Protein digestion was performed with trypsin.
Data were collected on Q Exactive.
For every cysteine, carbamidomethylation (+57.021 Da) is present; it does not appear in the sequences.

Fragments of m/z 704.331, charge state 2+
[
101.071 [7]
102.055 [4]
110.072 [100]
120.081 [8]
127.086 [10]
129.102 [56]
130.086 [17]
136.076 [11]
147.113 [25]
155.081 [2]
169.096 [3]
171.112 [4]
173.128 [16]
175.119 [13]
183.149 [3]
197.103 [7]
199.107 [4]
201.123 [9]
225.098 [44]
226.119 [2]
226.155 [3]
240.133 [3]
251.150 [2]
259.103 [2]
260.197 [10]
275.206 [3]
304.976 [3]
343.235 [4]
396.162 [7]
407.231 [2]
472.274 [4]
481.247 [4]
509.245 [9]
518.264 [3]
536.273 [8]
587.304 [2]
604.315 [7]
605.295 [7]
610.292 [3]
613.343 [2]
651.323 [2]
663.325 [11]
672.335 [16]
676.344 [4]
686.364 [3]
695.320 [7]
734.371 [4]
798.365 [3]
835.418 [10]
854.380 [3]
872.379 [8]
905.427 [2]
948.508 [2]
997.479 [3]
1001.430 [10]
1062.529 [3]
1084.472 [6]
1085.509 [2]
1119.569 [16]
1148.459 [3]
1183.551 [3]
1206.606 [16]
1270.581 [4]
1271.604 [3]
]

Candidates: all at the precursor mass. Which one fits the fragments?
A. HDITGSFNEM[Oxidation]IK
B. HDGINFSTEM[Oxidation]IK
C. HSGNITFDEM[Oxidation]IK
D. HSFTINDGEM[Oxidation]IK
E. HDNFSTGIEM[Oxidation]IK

C
b and y ions with a match: 8 for A, 8 for B, 14 for C, 10 for D and 8 for E.

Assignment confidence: 99%
Assigned peaks: [(110.072, "immonium H"), (129.102, "y(1)-H2O"), (225.098, "b(2)"), (147.113, "y(1)"), (130.086, "y(1)-NH3"), (672.335, "parent-CH4SO 2+"), (1119.569, "y(10)-CH4SO"), (260.197, "y(2)"), (835.418, "y(7)-CH4SO"), (1001.430, "b(9)"), (509.245, "b(5)"), (872.379, "b(8)"), (536.273, "y(4)"), (120.081, "immonium F"), (695.320, "parent-H2O 2+"), (197.103, "a(2)"), (396.162, "b(4)"), (1084.472, "b(10)-CH4SO"), (102.055, "immonium E"), (1270.581, "y(11)"), (472.274, "y(4)-CH4SO"), (481.247, "a(5)"), (734.371, "y(6)-CH4SO"), (343.235, "y(3)-CH4SO"), (1183.551, "y(10)"), (1148.459, "b(10)"), (854.380, "b(8)-H2O"), (610.292, "b(6)"), (798.365, "y(6)"), (518.264, "y(4)-H2O"), (407.231, "y(3)"), (259.103, "internal-SGN"), (587.304, "y(5)-CH4SO")]